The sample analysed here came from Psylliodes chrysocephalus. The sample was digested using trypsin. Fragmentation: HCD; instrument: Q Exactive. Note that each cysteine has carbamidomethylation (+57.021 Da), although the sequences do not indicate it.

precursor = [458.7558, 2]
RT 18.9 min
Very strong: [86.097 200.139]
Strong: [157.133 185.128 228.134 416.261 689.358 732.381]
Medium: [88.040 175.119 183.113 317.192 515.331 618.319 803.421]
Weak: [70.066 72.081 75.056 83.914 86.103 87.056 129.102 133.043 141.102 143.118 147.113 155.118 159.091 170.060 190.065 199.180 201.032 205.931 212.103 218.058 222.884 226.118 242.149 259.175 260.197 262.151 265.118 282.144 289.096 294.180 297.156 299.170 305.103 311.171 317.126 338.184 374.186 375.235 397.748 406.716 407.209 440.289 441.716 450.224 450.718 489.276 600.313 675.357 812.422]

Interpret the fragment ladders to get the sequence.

The precursor ion (m/z 458.7558, charge 2+) has a neutral mass of 915.497 Da.

y ions read from the C-terminal end; the starting point is water plus a proton (19.018):
y1 175.119: +156.101 = R
y3 317.192: +142.073 = possibly A + A
y4 416.261: +99.069 = V
y5 515.331: +99.070 = V
y6 675.357: +160.026 = C(+57.02)
y7 732.381: +57.024 = G
y8 803.421: +71.040 = A
Gap between the last y ion and the whole peptide (MH+): 113.08 = L/I

b series | from N-terminus | start H+ (1.007):
b2 185.128: +184.121 = possibly A + L/I
b3 242.149: +57.021 = G
b 600.313: +358.164 = a gap, left open
Step from the final b ion to the whole peptide (MH+ - H2O): 298.18 = a gap, left open

Result: LAGCVV<142.073>R, incomplete where a mass is shown. L = Leu or Ile.

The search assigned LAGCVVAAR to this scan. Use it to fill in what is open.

142.073 = AA (calculated 142.074)
Its calculated mass is 915.496 Da, and the precursor gives 915.497.

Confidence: 0.99
Peak identities: 86.097 = immonium L/I | 157.133 = a2 | 185.128 = b2 | 732.381 = y7 | 416.261 = y4 | 515.331 = y5 | 317.192 = y3 | 803.421 = y8 | 175.119 = y1 | 218.058 = internal GC | 242.149 = b3 | 72.081 = immonium V | 675.357 = y6 | 338.184 = y6 2+ | 133.043 = immonium C(cam) | 289.096 = internal AGC | 317.126 = internal GCV | 190.065 = internal GC-CO | 600.313 = b6